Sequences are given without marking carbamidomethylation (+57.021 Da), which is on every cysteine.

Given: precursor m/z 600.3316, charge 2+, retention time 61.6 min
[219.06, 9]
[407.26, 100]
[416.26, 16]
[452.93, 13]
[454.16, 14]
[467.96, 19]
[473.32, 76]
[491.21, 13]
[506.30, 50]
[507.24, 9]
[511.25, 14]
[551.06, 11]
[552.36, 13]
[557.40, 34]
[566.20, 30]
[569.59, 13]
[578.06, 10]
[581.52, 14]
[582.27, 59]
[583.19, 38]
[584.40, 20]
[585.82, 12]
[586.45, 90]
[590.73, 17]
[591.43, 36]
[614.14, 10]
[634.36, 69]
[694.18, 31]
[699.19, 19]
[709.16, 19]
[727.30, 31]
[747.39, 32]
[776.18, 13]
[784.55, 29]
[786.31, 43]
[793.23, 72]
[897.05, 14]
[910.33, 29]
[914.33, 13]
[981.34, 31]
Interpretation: AFAYLQVPER[+6.0201], secure, 99%
Elemental formula: C50[13C]6H84N14O15; Precursor error: +3.7 ppm; Cleavages seen: 6 of 9; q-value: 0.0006; Protein match: Basement membrane-specific heparan sulfate proteoglycan core protein (Hspg2, Q05793); Residues: 2973-2982
Peak identities:
| m/z | ion |
|---|---|
| 219.06 | b(2) |
| 407.26 | y(3) |
| 452.93 | b(4) |
| 491.21 | y(8)^2 |
| 506.30 | y(4) |
| 507.24 | y(4) M+1 |
| 566.20 | b(5) |
| 591.43 | prec-H2O^2 |
| 634.36 | y(5) |
| 694.18 | b(6) |
| 747.39 | y(6) |
| 776.18 | b(7)-NH3 |
| 793.23 | b(7) |
| 910.33 | y(7) |
| 981.34 | y(8) |

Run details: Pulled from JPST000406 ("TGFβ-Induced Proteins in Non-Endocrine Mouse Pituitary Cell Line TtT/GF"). The material is from Mus musculus. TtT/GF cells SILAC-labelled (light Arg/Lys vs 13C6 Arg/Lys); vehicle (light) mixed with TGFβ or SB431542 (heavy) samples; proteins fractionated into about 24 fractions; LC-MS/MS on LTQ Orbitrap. Recorded for this sample: strain: TtT/GF; material: cultured cells; silac mix: vehicle (light) and TGFβ (heavy); fraction: fraction 11. The digest was prepared with trypsin. Which instrument? LTQ Orbitrap. Fragments were measured at unit resolution, so match them within 0.5 m/z.